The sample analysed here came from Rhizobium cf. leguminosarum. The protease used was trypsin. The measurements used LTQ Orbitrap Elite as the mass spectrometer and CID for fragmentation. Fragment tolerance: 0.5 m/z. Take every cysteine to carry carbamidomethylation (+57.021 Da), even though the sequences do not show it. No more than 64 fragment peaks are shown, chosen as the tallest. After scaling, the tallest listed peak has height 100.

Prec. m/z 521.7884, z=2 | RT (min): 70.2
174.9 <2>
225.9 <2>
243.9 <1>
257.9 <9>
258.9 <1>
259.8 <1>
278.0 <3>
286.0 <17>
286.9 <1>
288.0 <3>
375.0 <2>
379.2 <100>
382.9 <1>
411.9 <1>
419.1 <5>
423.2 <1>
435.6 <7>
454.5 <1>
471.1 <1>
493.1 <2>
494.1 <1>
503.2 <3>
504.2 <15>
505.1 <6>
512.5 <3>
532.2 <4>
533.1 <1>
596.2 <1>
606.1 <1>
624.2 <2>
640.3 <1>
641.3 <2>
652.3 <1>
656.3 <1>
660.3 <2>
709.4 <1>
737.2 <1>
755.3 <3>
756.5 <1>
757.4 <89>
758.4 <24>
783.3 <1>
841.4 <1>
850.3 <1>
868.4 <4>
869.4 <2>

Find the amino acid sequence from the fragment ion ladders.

The precursor ion (m/z 521.7884, charge 2+) has a neutral mass of 1041.562 Da.

Reading the y ions from the C-terminus, with water plus a proton (19.018) as the start:
y1 174.9: +155.9 = R
y2 288.0: +113.1 = L/I
y3 419.1: +131.1 = M
y4 532.2: +113.1 = L/I
y5 660.3: +128.1 = K/Q
y6 757.4: +97.1 = P
Difference between MH+ and the last y ion: 285.2 = perhaps E + R, or V + W (order unknown)

The b series is read from the N-terminus and starts from a proton (1.007):
b? 286.0: +285.0 = perhaps E + R, or V + W (order unknown)
b? 755.3: +469.3 = a stretch of undetermined residues
b? 868.4: +113.1 = L/I
Gap between the last b ion and the whole peptide (MH+, less water): 156.2 = R

Combined: [gap 285.0]P(K/Q)LMLR. These steps give only the mass of each gap. Each L may be isoleucine.

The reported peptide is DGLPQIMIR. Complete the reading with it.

The gap of 285.0 is DGL, calculated 285.132.
The whole peptide comes to 1041.564 Da, against 1041.562 measured.

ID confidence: 99%
Annotated peaks:
- y1, 174.9
- b3, 286.0
- y2, 288.0
- y6++, 379.2
- y3, 419.1
- y7++, 435.6
- y4, 532.2
- y4 isotope, 533.1
- y5, 660.3
- b7, 755.3
- b7 isotope, 756.5
- y6, 757.4
- y6 isotope, 758.4
- b8, 868.4
- b8 isotope, 869.4